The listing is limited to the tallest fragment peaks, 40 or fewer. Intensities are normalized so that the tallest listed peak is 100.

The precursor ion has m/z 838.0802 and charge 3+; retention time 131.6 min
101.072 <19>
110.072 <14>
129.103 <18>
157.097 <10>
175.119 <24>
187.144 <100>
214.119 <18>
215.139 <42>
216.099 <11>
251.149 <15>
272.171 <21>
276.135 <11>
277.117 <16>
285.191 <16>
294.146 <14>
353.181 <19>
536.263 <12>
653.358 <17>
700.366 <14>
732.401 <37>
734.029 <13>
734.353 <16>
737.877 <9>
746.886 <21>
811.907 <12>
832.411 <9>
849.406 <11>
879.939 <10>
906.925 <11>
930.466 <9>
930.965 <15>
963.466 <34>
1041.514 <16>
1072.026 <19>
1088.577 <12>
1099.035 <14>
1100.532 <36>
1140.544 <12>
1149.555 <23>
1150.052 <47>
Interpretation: TLTDGVLDINHEQENTPSTSGKR
Probability: 90%
Other contenders: n/a
Mods: none | Chemical formula: C103H170N32O41 | Theoretical neutral mass: 2511.2201 Da | Explained intensity: 58% | Backbone bonds with an ion: 8 of 22 | Protein: Liprin-alpha-1 (PPFIA1, Q13136) | Protein's organism: Homo sapiens | Measured neutral mass: 2511.219 Da
Marked peaks: imm. Q 101.072 | imm. H 110.072 | int. GV-CO 129.103 | int. GV 157.097 | y1 175.119 | a2 187.144 | b2 215.139 | int. NT 216.099 | y7 732.401 | precursor-NH3(3+) 832.411 | y15(2+) 849.406 | y16(2+) 906.925 | y9-NH3 930.466 | y17(2+) 963.466 | y19(2+) 1041.514 | y20(2+) 1099.035 | y21-H2O(2+) 1140.544 | y21(2+) 1149.555 | y21(2+) 13C 1150.052

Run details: Species sampled: Homo sapiens. Experimental condition: material: cell line; strain: PEO1. The proteins had been digested by trypsin. The peptide ions were fragmented by HCD.